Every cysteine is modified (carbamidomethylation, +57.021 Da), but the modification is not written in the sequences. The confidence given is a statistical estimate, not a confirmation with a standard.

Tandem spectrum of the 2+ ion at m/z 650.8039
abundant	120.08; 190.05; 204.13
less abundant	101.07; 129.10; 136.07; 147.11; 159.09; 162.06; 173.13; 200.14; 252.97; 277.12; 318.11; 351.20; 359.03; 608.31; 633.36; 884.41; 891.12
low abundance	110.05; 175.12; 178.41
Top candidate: (ac)-M(ox)QVFEWAFGK
Probability: 99%
Other contenders: nothing close
Chemical formula: C62H85N13O16S | Monoisotopic mass: 1299.5958 Da | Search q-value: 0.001 | Precursor neutral mass: 1299.593 Da | Order taken from the database: F4-E5, W6-A7
Interpreted peaks: 190.05: b1 | 120.08: imm(F) | 204.13: y2 | 147.11: y1 | 101.07: imm(Q) | 351.20: y3 | 159.09: imm(W) | 318.11: b2 | 129.10: y1-H2O | 884.41: y7 | 277.12: internal-FE | 608.31: y5 | 162.06: a1

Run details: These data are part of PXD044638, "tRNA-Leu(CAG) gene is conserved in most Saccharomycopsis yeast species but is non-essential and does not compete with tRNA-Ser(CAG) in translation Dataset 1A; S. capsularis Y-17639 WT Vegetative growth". Organism(s): Saccharomycopsis capsularis. Recorded for this sample: strain: NRRL Y-17639; genotype: wild type; material: cells; medium: YPD agar; time: vegetative growth, 3 days. Protein digestion was performed with trypsin. These spectra were measured on Q Exactive. Charge deconvolution was applied to those fragments whose charge was readable.